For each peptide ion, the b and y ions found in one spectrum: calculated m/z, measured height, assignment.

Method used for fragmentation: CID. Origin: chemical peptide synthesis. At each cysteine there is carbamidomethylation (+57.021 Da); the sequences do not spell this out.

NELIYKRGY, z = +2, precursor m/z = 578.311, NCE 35
244.093 | 29.0 [b2]; 343.685 | 4.0 [y5²⁺]; 357.177 | 60.0 [b3]; 395.204 | 16.0 [y3]; 400.227 | 5.0 [y6²⁺]; 456.769 | 80.0 [y7²⁺]
459.264 | 8.0 [b7²⁺]; 470.261 | 11.0 [b4]; 487.775 | 4.0 [b8²⁺]; 521.290 | 13.0 [y8²⁺]; 523.299 | 23.0 [y4]; 633.324 | 2.0 [b5]
686.362 | 100.0 [y5]; 799.446 | 71.0 [y6]; 912.530 | 31.0 [y7]

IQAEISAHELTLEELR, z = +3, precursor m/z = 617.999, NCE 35
242.150 | 5.0 [b2]; 288.203 | 2.0 [y2]; 313.187 | 1.0 [b3]; 417.246 | 1.0 [y3]; 490.246 | 2.0 [b9²⁺]; 546.288 | 3.0 [y4]
546.788 | 8.0 [b10²⁺]; 570.306 | 2.0 [y9²⁺]; 597.312 | 2.0 [b11²⁺]; 649.341 | 4.0 [y11²⁺]; 659.372 | 2.0 [y5]; 705.883 | 6.0 [y12²⁺]
760.420 | 4.0 [y6]; 770.404 | 10.0 [y13²⁺]; 805.923 | 100.0 [y14²⁺]; 869.952 | 8.0 [y15²⁺]; 873.504 | 2.0 [y7]

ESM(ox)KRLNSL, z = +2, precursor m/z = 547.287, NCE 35
439.250 | 33.3 [y7²⁺]; 481.740 | 88.9 [b8²⁺]; 482.766 | 100.0 [y8²⁺]; 602.362 | 22.2 [y5]; 730.457 | 11.1 [y6]

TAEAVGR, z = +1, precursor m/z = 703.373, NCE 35
232.140 | 2.0 [y2]; 302.135 | 6.0 [b3]; 331.209 | 4.0 [y3]; 373.172 | 25.0 [b4]; 402.246 | 100.0 [y4]; 472.240 | 12.0 [b5]
529.262 | 2.0 [b6]; 531.289 | 8.0 [y5]; 602.326 | 5.0 [y6]

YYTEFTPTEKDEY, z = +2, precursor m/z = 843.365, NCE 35
311.124 | 1.0 [y2]; 327.134 | 7.0 [b2]; 428.182 | 6.0 [b3]; 554.246 | 13.0 [y4]; 557.224 | 8.0 [b4]; 680.301 | 9.0 [y11²⁺]
683.288 | 6.0 [y5]; 688.306 | 12.0 [b11²⁺]; 704.293 | 11.0 [b5]; 752.828 | 80.0 [b12²⁺]; 761.833 | 5.0 [y12²⁺]; 784.336 | 3.0 [y6]
805.340 | 26.0 [b6]; 881.389 | 100.0 [y7]; 982.436 | 57.0 [y8]; 1003.441 | 2.0 [b8]; 1129.505 | 25.0 [y9]; 1132.483 | 7.0 [b9]
1258.547 | 13.0 [y10]; 1260.578 | 6.0 [b10]; 1359.595 | 28.0 [y11]; 1375.605 | 14.0 [b11]; 1504.648 | 11.0 [b12]

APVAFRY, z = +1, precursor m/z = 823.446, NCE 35
268.166 | 11.0 [b3]; 338.182 | 4.0 [y2]; 339.203 | 12.0 [b4]; 485.251 | 7.0 [y3]; 486.271 | 16.0 [b5]; 556.288 | 11.0 [y4]
642.372 | 100.0 [b6]; 655.356 | 6.0 [y5]; 752.409 | 4.0 [y6]

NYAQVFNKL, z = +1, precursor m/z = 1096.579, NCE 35
349.151 | 23.0 [b3]; 374.240 | 11.0 [y3]; 477.209 | 38.0 [b4]; 521.308 | 67.0 [y4]; 576.278 | 100.0 [b5]; 620.377 | 51.0 [y5]
723.346 | 70.0 [b6]; 748.435 | 28.0 [y6]; 819.472 | 83.0 [y7]; 837.389 | 50.0 [b7]; 965.484 | 64.0 [b8]; 982.536 | 25.0 [y8]

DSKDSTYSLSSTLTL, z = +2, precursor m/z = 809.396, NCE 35
233.150 | 5.0 [y2]; 331.161 | 3.0 [b3]; 346.234 | 5.0 [y3]; 399.169 | 4.0 [b7²⁺]; 442.685 | 1.0 [b8²⁺]; 446.188 | 8.0 [b4]
447.281 | 9.0 [y4]; 499.227 | 3.0 [b9²⁺]; 533.220 | 9.0 [b5]; 534.313 | 15.0 [y5]; 542.743 | 3.0 [b10²⁺]; 586.259 | 4.0 [b11²⁺]
621.345 | 41.0 [y6]; 634.268 | 19.0 [b6]; 636.783 | 6.0 [b12²⁺]; 693.325 | 27.0 [b13²⁺]; 708.367 | 39.0 [y13²⁺]; 734.429 | 74.0 [y7]
743.849 | 100.0 [b14²⁺]; 751.883 | 51.0 [y14²⁺]; 797.331 | 52.0 [b7]; 821.461 | 20.0 [y8]; 884.363 | 23.0 [b8]; 984.525 | 30.0 [y9]
997.447 | 75.0 [b9]; 1084.479 | 40.0 [b10]; 1085.573 | 28.0 [y10]; 1171.511 | 14.0 [b11]; 1172.604 | 11.0 [y11]; 1272.559 | 19.0 [b12]
1287.631 | 9.0 [y12]; 1385.643 | 46.0 [b13]; 1415.726 | 2.0 [y13]

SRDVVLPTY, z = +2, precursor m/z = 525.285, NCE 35
182.081 | 3.0 [y1]; 283.129 | 1.0 [y2]; 380.182 | 68.0 [y3]; 384.224 | 4.0 [b7²⁺]; 434.748 | 7.0 [b8²⁺]; 458.236 | 1.0 [b4]
493.266 | 16.0 [y4]; 557.304 | 19.0 [b5]; 670.388 | 100.0 [b6]; 868.489 | 9.0 [b8]

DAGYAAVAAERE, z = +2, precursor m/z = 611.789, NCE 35
187.071 | 2.0 [b2]; 244.093 | 5.0 [b3]; 304.162 | 10.0 [y2]; 407.156 | 15.0 [b4]; 408.714 | 3.0 [y8²⁺]; 433.204 | 21.0 [y3]
478.193 | 19.0 [b5]; 490.246 | 2.0 [y9²⁺]; 504.241 | 44.0 [y4]; 518.757 | 5.0 [y10²⁺]; 538.262 | 100.0 [b11²⁺]; 549.230 | 24.0 [b6]
554.275 | 2.0 [y11²⁺]; 575.278 | 62.0 [y5]; 648.299 | 41.0 [b7]; 674.347 | 33.0 [y6]; 719.336 | 33.0 [b8]; 745.384 | 33.0 [y7]
790.373 | 19.0 [b9]; 816.421 | 44.0 [y8]; 919.416 | 11.0 [b10]; 979.484 | 3.0 [y9]; 1036.506 | 5.0 [y10]; 1075.517 | 16.0 [b11]

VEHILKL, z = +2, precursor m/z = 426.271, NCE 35
132.102 | 5.0 [y1]; 229.118 | 20.0 [b2]; 243.686 | 3.0 [y4²⁺]; 260.197 | 14.0 [y2]; 312.216 | 100.0 [y5²⁺]; 360.724 | 71.0 [b6²⁺]
366.177 | 21.0 [b3]; 373.281 | 16.0 [y3]; 376.737 | 13.0 [y6²⁺]; 479.261 | 21.0 [b4]; 486.365 | 20.0 [y4]; 592.345 | 51.0 [b5]
623.424 | 60.0 [y5]; 720.440 | 15.0 [b6]; 752.466 | 6.0 [y6]

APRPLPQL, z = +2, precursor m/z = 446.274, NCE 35
132.102 | 3.0 [y1]; 211.629 | 1.0 [b4²⁺]; 316.698 | 7.0 [b6²⁺]; 325.198 | 25.0 [b3]; 357.213 | 36.0 [y3]; 380.727 | 100.0 [b7²⁺]
410.756 | 2.0 [y7²⁺]; 422.251 | 2.0 [b4]; 535.335 | 63.0 [b5]; 567.350 | 6.0 [y5]; 632.388 | 3.0 [b6]; 760.446 | 22.0 [b7]